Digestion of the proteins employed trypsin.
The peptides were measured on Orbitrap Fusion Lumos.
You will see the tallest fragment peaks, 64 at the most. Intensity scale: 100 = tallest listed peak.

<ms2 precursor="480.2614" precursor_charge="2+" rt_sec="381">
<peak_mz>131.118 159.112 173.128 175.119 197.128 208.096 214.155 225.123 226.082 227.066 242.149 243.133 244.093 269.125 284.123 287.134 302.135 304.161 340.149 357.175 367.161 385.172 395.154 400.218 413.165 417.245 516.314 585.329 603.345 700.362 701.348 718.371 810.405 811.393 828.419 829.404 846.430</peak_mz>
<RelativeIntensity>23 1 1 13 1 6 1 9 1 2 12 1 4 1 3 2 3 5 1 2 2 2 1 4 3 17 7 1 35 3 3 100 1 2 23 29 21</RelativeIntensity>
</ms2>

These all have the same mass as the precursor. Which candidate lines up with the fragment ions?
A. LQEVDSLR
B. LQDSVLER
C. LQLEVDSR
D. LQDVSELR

Answer: B

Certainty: 0.99
Peak assignments: 718.371 y6, 603.345 y5, 829.404 y7-NH3, 828.419 y7-H2O, 846.430 y7, 417.245 y3, 175.119 y1, 242.149 b2, 225.123 b2-NH3, 516.314 y4, 304.161 y2, 400.218 y3-NH3, 244.093 QD internal, 284.123 DSV-H2O internal, 302.135 DSV internal, 701.348 y6-NH3, 700.362 y6-H2O, 287.134 y2-NH3, 357.175 b3, 585.329 y5-H2O, 214.155 a2, 340.149 b3-NH3, 243.133 LE internal